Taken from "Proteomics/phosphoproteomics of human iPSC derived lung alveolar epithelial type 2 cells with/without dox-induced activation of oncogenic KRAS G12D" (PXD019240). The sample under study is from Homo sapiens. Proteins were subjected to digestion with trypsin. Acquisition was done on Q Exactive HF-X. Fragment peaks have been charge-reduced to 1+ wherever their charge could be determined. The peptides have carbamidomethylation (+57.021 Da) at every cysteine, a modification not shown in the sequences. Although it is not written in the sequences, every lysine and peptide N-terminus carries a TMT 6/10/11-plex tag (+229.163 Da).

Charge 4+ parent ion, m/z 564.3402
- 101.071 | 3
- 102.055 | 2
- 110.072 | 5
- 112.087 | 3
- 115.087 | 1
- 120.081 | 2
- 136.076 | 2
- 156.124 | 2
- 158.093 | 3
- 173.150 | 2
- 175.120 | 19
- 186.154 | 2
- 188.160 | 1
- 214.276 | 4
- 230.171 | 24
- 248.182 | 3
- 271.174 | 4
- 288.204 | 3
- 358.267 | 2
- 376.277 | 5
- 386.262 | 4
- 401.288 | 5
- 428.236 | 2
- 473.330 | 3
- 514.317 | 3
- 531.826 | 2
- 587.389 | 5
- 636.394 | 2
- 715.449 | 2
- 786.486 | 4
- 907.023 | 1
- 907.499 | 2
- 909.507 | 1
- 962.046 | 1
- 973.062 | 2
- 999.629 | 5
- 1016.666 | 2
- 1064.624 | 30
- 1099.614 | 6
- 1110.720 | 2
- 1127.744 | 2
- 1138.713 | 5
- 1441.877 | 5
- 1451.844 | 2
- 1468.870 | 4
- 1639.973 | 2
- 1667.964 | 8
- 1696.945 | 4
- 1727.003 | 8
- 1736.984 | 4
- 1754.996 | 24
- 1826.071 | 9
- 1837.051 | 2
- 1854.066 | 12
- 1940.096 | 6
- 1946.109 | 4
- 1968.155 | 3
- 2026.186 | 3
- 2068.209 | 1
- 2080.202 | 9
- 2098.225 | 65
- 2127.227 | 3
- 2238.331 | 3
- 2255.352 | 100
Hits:
1. GVQQKRPSEAQSVILR, probability 99%
PTMs: only the fixed ones; Calculated monoisotopic mass: 2253.3323 Da; Error: -0.3 ppm; Cleavages seen: 12 of 15; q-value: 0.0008; Precursor neutral mass: 2253.332 Da; Stretches of unproven order: Q4-K5, P7-E9
Annotation: [(101.07, "imm. Q"), (102.06, "imm. E"), (112.09, "imm. R-NH3"), (158.09, "y1-NH3"), (175.12, "y1"), (230.17, "cleaved tag"), (271.17, "y2-NH3"), (288.20, "y2"), (358.27, "a2"), (386.26, "b2"), (401.29, "y3"), (514.32, "b3"), (587.39, "y5"), (715.45, "y6"), (786.49, "y7"), (999.63, "b5"), (1099.61, "y10"), (1138.71, "b6-NH3"), (1451.84, "b9-NH3"), (1468.87, "b9"), (1639.97, "a11"), (1667.96, "b11"), (1727.00, "a12"), (1736.98, "b12-H2O"), (1755.00, "b12"), (1826.07, "a13"), (1837.05, "b13-NH3"), (1854.07, "b13"), (1968.16, "y15")]